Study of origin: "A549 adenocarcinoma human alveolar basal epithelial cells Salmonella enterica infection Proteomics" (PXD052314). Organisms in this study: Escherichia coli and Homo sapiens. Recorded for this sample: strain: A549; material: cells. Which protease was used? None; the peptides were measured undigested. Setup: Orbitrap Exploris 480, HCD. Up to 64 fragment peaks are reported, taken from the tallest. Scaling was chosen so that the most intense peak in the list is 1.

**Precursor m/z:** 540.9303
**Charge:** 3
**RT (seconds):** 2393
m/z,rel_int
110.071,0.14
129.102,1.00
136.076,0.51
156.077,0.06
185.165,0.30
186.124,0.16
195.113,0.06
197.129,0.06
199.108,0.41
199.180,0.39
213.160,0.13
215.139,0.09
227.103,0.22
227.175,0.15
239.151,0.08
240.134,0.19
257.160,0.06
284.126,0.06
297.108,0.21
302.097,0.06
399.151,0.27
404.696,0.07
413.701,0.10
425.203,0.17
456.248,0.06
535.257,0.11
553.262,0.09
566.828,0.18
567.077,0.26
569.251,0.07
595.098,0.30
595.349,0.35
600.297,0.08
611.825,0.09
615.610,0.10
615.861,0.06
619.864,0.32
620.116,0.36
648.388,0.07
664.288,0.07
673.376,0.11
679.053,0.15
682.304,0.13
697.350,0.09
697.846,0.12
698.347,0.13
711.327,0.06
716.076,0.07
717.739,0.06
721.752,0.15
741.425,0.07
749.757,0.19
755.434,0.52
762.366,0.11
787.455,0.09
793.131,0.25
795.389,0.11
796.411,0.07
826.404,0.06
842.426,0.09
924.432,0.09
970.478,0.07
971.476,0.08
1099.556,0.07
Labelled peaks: 297.108 (y2); 425.203 (y3); 553.262 (y4); 682.304 (y5); 795.389 (y6); 924.432 (y7); 611.825 (y10 2+); 697.846 (y12 2+); 762.366 (y13 2+); 227.103 (b2); 284.126 (b3); 399.151 (b4); 697.350 (b7); 413.701 (b8 2+); 664.288 (y5-H2O); 404.696 (b8-H2O 2+); 199.108 (a2); 535.257 (p-NH3 3+); 302.097 (internal EGD); 136.076 (imm. Y); 698.347 (y12 2+ 13C)
Matches:
  PEGDLGKEIEQKYD	firm
Modifications: none | Chemical formula: C70H109N17O27 | Calculated monoisotopic mass: 1619.7679 Da | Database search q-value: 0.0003 | Residues the ladder does not order: L5-K7, Y13-D14